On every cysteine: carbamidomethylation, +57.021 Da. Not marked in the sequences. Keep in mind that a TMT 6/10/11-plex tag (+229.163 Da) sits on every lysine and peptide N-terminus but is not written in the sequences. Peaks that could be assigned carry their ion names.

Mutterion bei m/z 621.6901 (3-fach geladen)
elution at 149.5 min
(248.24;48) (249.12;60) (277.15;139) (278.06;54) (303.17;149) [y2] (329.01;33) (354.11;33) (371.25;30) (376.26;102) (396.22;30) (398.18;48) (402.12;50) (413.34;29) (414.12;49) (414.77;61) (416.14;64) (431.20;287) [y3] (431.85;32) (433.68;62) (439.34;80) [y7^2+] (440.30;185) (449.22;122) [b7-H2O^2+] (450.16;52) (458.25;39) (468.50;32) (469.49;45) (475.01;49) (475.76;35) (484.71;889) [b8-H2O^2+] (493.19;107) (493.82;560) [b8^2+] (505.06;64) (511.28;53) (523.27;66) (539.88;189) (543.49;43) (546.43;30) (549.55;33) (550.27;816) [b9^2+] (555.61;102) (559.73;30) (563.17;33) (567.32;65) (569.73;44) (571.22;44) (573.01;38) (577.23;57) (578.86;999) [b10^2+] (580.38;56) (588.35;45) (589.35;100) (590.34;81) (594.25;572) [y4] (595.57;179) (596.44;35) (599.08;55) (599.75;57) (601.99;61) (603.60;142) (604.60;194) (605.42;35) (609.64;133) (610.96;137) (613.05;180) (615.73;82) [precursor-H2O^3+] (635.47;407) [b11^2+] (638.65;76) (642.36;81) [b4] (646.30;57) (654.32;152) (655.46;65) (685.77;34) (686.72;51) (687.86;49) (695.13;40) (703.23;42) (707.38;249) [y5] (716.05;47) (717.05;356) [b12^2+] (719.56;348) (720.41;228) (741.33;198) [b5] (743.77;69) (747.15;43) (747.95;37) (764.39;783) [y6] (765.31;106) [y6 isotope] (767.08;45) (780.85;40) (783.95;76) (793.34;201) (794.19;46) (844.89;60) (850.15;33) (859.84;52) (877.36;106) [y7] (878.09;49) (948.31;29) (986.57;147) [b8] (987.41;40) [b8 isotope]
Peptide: VLQ[Deamidated]AVSSALGLYQQR (95%)
Modified residues: deamidation on Q3
Chemical formula: C80[13C]4H140N21[15N]O25
Calculated mass: 1862.0465 Da
Mass error: +1.1 ppm
Taxon: Paratrimastix pyriformis
Measured neutral mass: 1862.048 Da
Order taken from the database: V1-A4, S6-A8, Q14-R15

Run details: Taxon: Paratrimastix pyriformis. Conditions of this sample: material: cells; tmt channels: differential centrifugation subcellular fractions (LOPIT). The sample was digested using trypsin. Instrument: Orbitrap Fusion, CID. The fragment scans are low resolution (about ±0.5 m/z).